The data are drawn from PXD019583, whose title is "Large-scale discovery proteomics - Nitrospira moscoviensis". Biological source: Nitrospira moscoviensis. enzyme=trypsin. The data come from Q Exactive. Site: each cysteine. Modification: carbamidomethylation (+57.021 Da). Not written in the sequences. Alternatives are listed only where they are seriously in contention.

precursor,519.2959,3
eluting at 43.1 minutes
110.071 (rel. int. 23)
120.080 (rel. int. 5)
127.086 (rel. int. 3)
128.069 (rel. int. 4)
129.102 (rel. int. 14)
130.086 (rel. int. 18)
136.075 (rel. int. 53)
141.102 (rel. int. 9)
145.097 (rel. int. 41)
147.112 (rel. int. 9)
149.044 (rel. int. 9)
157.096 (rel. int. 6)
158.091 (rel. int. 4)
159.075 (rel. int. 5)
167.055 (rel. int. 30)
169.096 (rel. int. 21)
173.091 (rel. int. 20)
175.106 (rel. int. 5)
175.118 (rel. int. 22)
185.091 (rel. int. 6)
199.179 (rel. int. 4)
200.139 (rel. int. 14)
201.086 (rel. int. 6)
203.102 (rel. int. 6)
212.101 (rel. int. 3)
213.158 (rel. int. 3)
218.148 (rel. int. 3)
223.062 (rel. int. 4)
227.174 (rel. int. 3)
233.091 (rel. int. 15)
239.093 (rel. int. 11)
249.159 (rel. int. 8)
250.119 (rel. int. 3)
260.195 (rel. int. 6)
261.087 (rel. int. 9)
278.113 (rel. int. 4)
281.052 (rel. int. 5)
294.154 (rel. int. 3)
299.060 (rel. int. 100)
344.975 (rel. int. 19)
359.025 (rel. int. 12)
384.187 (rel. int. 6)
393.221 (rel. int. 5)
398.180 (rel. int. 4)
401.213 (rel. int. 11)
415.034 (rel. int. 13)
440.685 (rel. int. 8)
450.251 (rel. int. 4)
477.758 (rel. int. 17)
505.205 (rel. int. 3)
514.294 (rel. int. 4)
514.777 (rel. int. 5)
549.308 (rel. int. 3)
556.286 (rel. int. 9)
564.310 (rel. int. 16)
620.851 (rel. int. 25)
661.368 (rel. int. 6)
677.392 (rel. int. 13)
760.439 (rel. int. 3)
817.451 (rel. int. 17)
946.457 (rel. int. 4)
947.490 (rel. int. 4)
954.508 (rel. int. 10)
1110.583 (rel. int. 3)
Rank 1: TTILVETQRIPER [99%]
Modified residues: none
Elemental formula: C67H118N20O22
Calculated monoisotopic mass: 1554.8730 Da
Error: -4.5 ppm
Bonds covered: 8 of 12
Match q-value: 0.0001
Protein: non-specific protein-tyrosine kinase (NITMOv2_3413, A0A0K2GFR4)
Neutral mass: 1554.866 Da
Order not shown by the fragments: T7-R9, P11-E12
Annotated peaks: 620.851 y10++, 175.118 y1, 564.310 y9++, 677.392 y11++, 401.213 y3, 203.102 b2, 185.091 b2-H2O, 384.187 y3-NH3, 514.777 y8++, 175.106 a2, 450.251 y7++, 158.091 y1-NH3, 514.294 y4, 1110.583 y9-NH3